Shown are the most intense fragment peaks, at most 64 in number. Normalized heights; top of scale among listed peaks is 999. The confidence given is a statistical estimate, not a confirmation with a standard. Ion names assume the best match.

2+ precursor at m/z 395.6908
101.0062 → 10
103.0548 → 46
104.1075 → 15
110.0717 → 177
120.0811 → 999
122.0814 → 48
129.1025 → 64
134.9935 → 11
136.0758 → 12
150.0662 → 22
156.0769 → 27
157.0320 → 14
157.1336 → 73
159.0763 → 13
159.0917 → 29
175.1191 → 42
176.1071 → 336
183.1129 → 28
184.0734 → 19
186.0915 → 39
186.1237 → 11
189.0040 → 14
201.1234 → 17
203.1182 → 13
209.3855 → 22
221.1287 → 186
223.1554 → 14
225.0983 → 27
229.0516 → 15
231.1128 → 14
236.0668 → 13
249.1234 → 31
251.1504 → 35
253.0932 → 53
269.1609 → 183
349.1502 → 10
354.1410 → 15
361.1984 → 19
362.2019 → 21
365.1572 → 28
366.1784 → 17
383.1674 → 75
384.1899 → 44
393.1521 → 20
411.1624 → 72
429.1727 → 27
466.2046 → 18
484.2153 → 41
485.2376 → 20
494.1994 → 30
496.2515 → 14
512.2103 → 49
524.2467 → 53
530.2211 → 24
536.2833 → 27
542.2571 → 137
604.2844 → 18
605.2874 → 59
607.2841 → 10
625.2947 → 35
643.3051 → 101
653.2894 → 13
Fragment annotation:
110.0717,Imm-H
120.0811,Imm-F
159.0763,internal-TG
221.1287,a2
225.0983,internal-DH-CO
231.1128,b2-H2O
249.1234,b2
251.1504,y2-H2O
253.0932,internal-DH
269.1609,y2
354.1410,internal-TDH
366.1784,y3-H2O
384.1899,y3
411.1624,internal-GTDH
485.2376,y4
524.2467,y5-H2O
542.2571,y5
625.2947,y6-H2O
643.3051,y6
Plausible peptides:
#1 FTGTDHL: 99%
Modified residues: none | Monoisotopic mass: 789.3657 Da | Intensity explained: 60% | Backbone bonds with an ion: 5 of 6 | Stretches of unproven order: H6-L7

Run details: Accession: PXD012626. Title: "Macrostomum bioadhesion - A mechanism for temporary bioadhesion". Organism of origin: Macrostomum lignano. The sample: strain: DV1. Proteins were subjected to digestion with trypsin. Recorded with HCD fragmentation (instrument: Q Exactive).